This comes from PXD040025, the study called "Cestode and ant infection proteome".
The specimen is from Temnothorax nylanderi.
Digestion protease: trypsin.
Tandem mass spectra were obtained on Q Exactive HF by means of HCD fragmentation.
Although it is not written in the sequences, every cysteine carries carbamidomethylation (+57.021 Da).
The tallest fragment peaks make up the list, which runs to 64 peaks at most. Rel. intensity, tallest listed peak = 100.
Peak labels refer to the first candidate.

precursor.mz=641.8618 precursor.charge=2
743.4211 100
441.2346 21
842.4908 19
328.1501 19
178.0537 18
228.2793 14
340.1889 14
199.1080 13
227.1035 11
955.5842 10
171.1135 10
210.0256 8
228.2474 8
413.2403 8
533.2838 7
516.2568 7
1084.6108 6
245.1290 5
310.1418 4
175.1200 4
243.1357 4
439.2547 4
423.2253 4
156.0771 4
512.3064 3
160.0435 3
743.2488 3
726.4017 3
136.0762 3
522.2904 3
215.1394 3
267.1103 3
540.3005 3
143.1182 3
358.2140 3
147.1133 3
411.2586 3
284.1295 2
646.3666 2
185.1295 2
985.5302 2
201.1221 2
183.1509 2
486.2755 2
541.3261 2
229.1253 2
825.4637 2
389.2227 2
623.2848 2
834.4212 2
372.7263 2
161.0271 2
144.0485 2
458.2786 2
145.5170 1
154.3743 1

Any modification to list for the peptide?
No, none.

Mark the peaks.
171.1135 a2
175.1200 y1
199.1080 b2
215.1394 internal-EL-CO
227.1035 internal-PE
243.1357 internal-EL
245.1290 internal-PF
310.1418 b3-H2O
328.1501 b3
340.1889 internal-PEL
413.2403 y7-NH3^2
423.2253 b4-H2O
439.2547 internal-PELV
441.2346 b4
512.3064 a5
522.2904 b5-H2O
540.3005 b5
646.3666 y5
726.4017 y6-NH3
743.4211 y6
825.4637 y7-NH3
842.4908 y7
955.5842 y8
1084.6108 y9

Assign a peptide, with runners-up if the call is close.
TPELVPFPNLR 0.99

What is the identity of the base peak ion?
m/z 743.4211 is due to y6, that is, the last 6 residues (PFPNLR), charge 1+.